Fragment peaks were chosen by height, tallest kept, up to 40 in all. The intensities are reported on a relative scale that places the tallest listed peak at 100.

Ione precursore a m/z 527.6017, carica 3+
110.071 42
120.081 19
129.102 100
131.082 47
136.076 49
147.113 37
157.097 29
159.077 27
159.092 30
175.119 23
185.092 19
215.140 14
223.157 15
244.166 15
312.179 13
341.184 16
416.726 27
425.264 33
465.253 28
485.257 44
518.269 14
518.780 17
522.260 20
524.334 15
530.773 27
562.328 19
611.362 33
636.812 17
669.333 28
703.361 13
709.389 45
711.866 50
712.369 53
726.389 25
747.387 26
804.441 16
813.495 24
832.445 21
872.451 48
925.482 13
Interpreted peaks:
mz,ion
175.119,y1 +R
312.179,y2 +H
425.264,y3 +L
524.334,y4 +V
611.362,y5 +S
726.389,y6 +D
711.866,y11^2
747.387,y12^2 +A
159.077,b2 +SA
669.333,b6
703.361,y11-NH3^2
131.082,a2
110.071,immonium H
159.092,immonium W
712.369,y11^2 M+1
Shortlist:
* SAERPQWDSVLHR	99%
Modified residues: none; Elemental formula: C68H105N23O21; Theoretical neutral mass: 1579.7855 Da; Bond coverage: 9 of 12; Species: Mus musculus; Residues whose order the peaks leave open: E3-Q6

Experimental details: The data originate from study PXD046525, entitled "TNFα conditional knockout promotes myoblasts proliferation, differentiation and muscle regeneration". organism=Mus musculus. The digest was prepared with trypsin. Setup: Orbitrap Exploris 480, HCD.